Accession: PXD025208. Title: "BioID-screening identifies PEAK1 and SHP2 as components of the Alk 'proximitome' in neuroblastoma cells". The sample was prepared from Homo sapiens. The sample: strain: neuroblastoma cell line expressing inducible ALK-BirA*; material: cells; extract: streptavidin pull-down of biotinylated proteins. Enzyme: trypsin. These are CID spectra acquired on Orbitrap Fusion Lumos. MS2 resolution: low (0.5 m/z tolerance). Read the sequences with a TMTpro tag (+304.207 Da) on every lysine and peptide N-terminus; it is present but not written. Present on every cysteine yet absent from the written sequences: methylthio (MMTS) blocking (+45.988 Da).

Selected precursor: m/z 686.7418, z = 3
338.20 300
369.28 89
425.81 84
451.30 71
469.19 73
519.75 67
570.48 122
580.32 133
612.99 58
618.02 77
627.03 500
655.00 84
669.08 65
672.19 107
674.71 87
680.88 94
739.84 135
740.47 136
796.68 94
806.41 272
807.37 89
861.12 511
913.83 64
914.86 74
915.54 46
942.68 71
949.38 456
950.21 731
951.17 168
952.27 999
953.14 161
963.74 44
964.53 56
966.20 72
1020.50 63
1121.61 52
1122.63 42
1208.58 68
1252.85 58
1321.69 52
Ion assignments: 861.12 b10^2+ | 627.03 b6^2+ | 338.20 y2 | 806.41 y6 | 739.84 b8^2+ | 580.32 y4 | 570.48 b5^2+ | 796.68 b9^2+ | 680.88 prec-H2O^3+ | 369.28 b1^2+ | 807.37 y6 isotope | 425.81 b2^2+ | 618.02 b6-H2O^2+ | 942.68 b11^2+ | 451.30 y7-H2O^2+ | 1208.58 y10 | 519.75 b4^2+ | 1020.50 y8 | 1252.85 b6 | 1121.61 y9 | 1321.69 y11
Proposed peptides: {"KLSTTLPEIEYR": "99%"}
Molecular formula: C81[13C]14H158N18[15N]4O27; Explained intensity: 46%; Bonds covered: 10 of 11; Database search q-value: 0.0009; Source protein: Macoilin (MACO1, Q8N5G2); Position in protein: 242-253; Taxon: Homo sapiens; Precursor neutral mass: 2057.204 Da; Order not shown by the fragments: P7-E8